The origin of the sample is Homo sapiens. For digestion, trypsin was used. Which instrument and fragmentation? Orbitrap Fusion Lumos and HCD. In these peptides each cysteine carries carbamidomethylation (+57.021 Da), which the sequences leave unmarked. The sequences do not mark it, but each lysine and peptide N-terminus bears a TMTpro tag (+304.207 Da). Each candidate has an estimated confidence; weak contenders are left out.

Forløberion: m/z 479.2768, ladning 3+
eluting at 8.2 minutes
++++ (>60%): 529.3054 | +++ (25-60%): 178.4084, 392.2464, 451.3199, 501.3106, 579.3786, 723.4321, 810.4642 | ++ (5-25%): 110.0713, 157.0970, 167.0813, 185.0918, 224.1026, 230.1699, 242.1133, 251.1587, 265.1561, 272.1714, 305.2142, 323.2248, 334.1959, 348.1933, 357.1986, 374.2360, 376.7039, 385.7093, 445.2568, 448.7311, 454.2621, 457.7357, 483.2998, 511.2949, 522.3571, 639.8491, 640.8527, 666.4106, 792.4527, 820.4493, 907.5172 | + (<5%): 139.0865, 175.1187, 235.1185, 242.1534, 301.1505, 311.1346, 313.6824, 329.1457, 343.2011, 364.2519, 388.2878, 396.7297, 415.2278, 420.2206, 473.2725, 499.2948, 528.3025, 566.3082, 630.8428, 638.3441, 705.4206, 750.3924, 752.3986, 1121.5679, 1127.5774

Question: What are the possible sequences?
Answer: SHPSGSGAK
How sure: high

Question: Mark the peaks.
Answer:
b2: 529.3054
b1: 392.2464
a2: 501.3106
y6: 810.4642
y5: 723.4321
y1: 451.3199
y3: 579.3786
b2-H2O: 511.2949
b2^2: 265.1561
y2: 522.3571
internal PS-CO: 157.0970
y4: 666.4106
immonium H: 110.0713
y7^2: 454.2621
y7: 907.5172
b4-H2O^2: 348.1933
b4^2: 357.1986
internal PS: 185.0918
intact tag: 305.2142
internal PSG-H2O: 224.1026
b7^2: 457.7357
b5-H2O^2: 376.7039
y6-H2O: 792.4527
internal PSG: 242.1133
b5^2: 385.7093
y7-H2O^2: 445.2568
b7-H2O^2: 448.7311
internal PS-H2O: 167.0813
precursor-H2O^3: 473.2725
a1: 364.2519
internal HP: 235.1185
b5-H2O: 752.3986
internal PSGS: 329.1457
b6-H2O^2: 420.2206
y6-H2O^2: 396.7297
y5-H2O: 705.4206
b3^2: 313.6824

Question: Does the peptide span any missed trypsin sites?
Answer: No.